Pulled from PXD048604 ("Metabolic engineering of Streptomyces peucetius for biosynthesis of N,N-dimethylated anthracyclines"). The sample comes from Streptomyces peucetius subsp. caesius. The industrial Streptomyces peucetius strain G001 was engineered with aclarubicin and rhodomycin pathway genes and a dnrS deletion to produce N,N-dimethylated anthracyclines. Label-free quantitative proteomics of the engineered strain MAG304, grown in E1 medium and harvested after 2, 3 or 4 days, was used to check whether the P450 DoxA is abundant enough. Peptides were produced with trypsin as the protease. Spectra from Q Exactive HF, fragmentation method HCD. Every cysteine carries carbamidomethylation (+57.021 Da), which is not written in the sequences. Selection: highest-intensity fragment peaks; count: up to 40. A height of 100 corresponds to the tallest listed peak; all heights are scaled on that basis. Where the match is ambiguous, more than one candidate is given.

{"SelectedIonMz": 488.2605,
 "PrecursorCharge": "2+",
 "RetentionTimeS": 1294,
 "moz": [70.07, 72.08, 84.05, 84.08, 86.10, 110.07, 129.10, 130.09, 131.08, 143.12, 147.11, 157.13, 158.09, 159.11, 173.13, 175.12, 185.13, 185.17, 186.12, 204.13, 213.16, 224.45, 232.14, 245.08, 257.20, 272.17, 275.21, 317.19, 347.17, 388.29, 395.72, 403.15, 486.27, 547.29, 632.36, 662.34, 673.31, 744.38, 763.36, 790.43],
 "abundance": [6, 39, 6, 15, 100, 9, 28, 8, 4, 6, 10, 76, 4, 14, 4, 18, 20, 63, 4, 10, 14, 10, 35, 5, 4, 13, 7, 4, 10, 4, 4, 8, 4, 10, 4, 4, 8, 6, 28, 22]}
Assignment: LVSETVDGR
Confidence in the match: 99%
Mods: none
Molecular formula: C40H70N12O16
Calculated monoisotopic mass: 974.5033 Da
Mass error: +3.2 ppm
Intensity explained: 51%
Organism: Streptomyces peucetius
Measured neutral mass: 974.506 Da
Interpreted peaks: 175.12: y1 | 232.14: y2 | 347.17: y3 | 547.29: y5 | 763.36: y7 | 213.16: b2 | 744.38: b7 | 158.09: y1-NH3 | 185.17: a2 | 72.08: imm(V) | 84.05: imm(E-H2O) | 86.10: imm(L/I)